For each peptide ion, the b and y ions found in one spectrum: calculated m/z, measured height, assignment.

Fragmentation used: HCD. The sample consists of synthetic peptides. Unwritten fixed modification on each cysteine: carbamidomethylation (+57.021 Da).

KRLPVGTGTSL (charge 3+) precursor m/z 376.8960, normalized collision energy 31
132.102	100	y_1
219.134	32	y_2
248.174	3	b_4 2+
285.203	9	b_2
326.219	3	b_6 2+
376.742	7	b_7 2+
398.287	8	b_3
405.253	7	b_8 2+
455.777	4	b_9 2+
594.409	25	b_5
651.430	24	b_6
752.478	10	b_7
809.499	31	b_8

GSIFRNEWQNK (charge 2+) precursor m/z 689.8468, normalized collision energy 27
145.061	3	b_2
147.113	34	y_1
258.145	10	b_3
261.156	100	y_2
389.214	22	y_3
405.213	2	b_4
487.744	5	y_7 2+
495.743	8	b_8 2+
559.773	13	b_9 2+
575.294	35	y_4
616.794	11	b_10 2+
617.820	13	y_9 2+
661.336	5	y_10 2+
675.357	15	b_6
704.336	4	y_5
804.400	77	b_7
818.379	11	y_6
974.480	10	y_7
990.479	69	b_8
1118.538	97	b_9
1121.549	9	y_8
1232.581	35	b_10

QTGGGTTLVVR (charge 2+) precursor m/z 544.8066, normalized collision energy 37
175.119	47	y_1
230.114	9	b_2
274.187	28	y_2
287.135	1	b_3
344.156	1	b_4
344.721	1	y_6 2+
373.256	39	y_3
401.178	1	b_5
486.340	38	y_4
587.388	46	y_5
688.435	20	y_6
745.457	23	y_7
802.478	23	y_8
859.500	100	y_9
914.494	1	b_10
960.547	18	y_10

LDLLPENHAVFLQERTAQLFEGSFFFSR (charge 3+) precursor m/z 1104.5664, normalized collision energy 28
175.119	6	y_1
229.118	17	b_2
262.151	2	y_2
342.202	45	b_3
409.219	2	y_3
455.286	2	b_4
681.382	1	b_6
703.356	2	y_5
846.928	5	y_14 2+
847.410	12	y_7
911.450	2	y_15 2+
932.484	3	b_8
975.479	6	y_16 2+
976.452	6	y_8
1003.521	2	b_9
1032.021	7	y_17 2+
1038.547	2	b_18 2+
1095.089	2	b_19 2+
1102.589	2	b_10
1105.555	17	y_18 2+
1123.521	4	y_9
1155.089	20	y_19 2+
1190.608	28	y_20 2+
1236.605	2	y_10
1259.137	13	y_21 2+
1316.159	9	y_22 2+
1380.680	6	y_23 2+
1429.206	100	y_24 2+
1485.749	4	y_25 2+
1536.748	3	y_13

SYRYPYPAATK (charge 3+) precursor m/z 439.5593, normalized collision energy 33
147.113	23	y_1
244.147	28	y_5 2+
248.160	18	y_2
251.103	2	b_2
285.637	10	b_4 2+
319.198	21	y_3
334.164	66	b_5 2+
390.235	25	y_4
407.204	20	b_3
415.695	3	b_6 2+
487.287	100	y_5
533.788	5	y_9 2+
570.267	53	b_4
615.319	2	y_10 2+
650.351	3	y_6
667.320	5	b_5
747.404	2	y_7
830.383	13	b_6

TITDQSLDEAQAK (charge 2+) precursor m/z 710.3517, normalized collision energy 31
147.113	64	y_1
215.139	100	b_2
218.150	41	y_2
316.187	18	b_3
346.208	29	y_3
417.246	24	y_4
495.249	15	y_9 2+
546.288	36	y_5
646.304	18	b_6
661.315	44	y_6
774.399	41	y_7
861.431	89	y_8
989.490	32	y_9
1104.517	37	y_10
1205.564	100	y_11

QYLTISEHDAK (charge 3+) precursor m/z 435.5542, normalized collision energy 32
147.113	31	y_1
218.150	36	y_2
235.622	9	y_4 2+
292.129	3	b_2
333.177	14	y_3
343.659	19	y_6 2+
400.201	22	y_7 2+
405.213	7	b_3
450.725	23	y_8 2+
470.236	52	y_4
507.267	8	y_9 2+
579.775	4	b_10 2+
599.278	16	y_5
686.310	100	y_6
799.394	20	y_7
900.442	15	y_8

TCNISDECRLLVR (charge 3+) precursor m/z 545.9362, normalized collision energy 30
175.119	5	y_1
262.086	17	b_2
274.187	1	y_2
376.129	5	b_3
387.271	1	y_3
408.747	6	y_6 2+
473.269	12	y_7 2+
489.213	1	b_4
500.355	1	y_4
530.782	7	y_8 2+
574.298	42	y_9 2+
630.840	26	y_10 2+
687.862	100	y_11 2+
767.877	14	y_12 2+

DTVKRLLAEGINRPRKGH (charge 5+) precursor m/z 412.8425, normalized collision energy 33
156.077	83	y_1
213.098	10	y_2
217.082	28	b_2
250.821	1	y_6 3+
297.677	5	y_5 2+
300.677	6	b_5 2+
326.530	2	y_8 3+
341.193	5	y_3
345.537	27	y_9 3+
357.219	2	b_6 2+
375.728	2	y_6 2+
388.551	9	y_10 3+
412.230	28	y_11 3+
449.279	40	b_8 2+
449.925	2	y_12 3+
489.291	7	y_8 2+
497.294	2	y_4
513.801	24	b_9 2+
517.802	83	y_9 2+
539.653	17	y_14 3+
542.311	4	b_10 2+
582.352	100	y_15 3+
594.347	9	y_5
615.375	5	y_16 3+
617.842	55	y_11 2+
674.384	7	y_12 2+
730.926	4	y_13 2+

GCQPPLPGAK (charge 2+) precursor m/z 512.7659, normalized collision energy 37
147.113	5	y_1
218.059	26	b_2
218.150	4	y_2
275.171	6	y_3
291.684	2	y_6 2+
340.211	5	y_7 2+
346.118	4	b_3
372.224	100	y_4
443.171	1	b_4
485.308	7	y_5
582.361	26	y_6
679.414	96	y_7
807.472	1	y_8

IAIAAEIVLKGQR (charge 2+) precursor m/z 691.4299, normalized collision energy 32
175.119	19	y_1
185.128	59	b_2
298.213	31	b_3
303.178	3	y_2
360.199	31	y_3
369.250	13	b_4
488.294	21	y_4
507.309	17	y_9 2+
542.827	38	y_10 2+
569.329	23	b_6
599.369	52	y_11 2+
601.378	37	y_5
634.888	26	y_12 2+
682.413	11	b_7
700.446	59	y_6
813.531	52	y_7
942.573	61	y_8
1013.610	75	y_9
1084.647	100	y_10
1197.731	19	y_11